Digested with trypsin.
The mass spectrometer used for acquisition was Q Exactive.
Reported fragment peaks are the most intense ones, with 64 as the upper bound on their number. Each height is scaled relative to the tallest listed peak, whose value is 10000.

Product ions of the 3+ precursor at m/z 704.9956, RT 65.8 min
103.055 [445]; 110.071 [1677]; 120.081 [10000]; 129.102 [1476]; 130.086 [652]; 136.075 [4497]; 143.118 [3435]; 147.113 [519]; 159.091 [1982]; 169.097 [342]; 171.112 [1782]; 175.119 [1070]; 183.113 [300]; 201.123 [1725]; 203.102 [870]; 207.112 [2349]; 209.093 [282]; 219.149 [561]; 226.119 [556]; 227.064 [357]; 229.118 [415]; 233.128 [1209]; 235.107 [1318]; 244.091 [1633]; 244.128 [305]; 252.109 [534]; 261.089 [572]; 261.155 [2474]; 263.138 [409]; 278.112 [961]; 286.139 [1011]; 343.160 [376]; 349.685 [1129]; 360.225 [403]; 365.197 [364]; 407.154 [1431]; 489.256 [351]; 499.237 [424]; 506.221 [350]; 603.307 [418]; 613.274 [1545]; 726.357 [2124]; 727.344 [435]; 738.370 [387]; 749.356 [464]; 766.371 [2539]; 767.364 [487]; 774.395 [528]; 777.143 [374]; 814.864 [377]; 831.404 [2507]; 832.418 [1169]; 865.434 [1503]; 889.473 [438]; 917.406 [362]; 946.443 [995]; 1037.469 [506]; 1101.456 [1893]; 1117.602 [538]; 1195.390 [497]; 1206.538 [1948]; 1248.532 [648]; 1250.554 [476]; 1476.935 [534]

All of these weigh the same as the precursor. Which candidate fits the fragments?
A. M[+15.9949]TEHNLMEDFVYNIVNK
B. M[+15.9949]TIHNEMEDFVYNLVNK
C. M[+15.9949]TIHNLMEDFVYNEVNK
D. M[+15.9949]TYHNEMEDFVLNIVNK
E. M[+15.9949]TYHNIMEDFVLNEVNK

C, which is M[+15.9949]TIHNLMEDFVYNEVNK. Counting the matched b and y ions gives 3 for A, 5 for B, 11 for C, 3 for D and 4 for E.

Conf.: 99%
Fragment matches: 110.071: imm H; 120.081: imm F; 129.102: y1-18; 130.086: y1-17; 136.075: imm Y; 147.113: y1; 201.123: internal EV-28; 229.118: internal EV; 244.091: internal NE; 244.128: y2-17; 252.109: internal HN; 261.089: internal ME; 261.155: y2; 263.138: internal VY; 278.112: internal YN; 343.160: internal NEV; 360.225: y3; 407.154: internal YNE; 499.237: b4; 506.221: internal VYNE; 603.307: y5; 613.274: b5; 726.357: b6; 766.371: y6; 865.434: y7; 1037.469: b9-64; 1101.456: b9; 1248.532: b10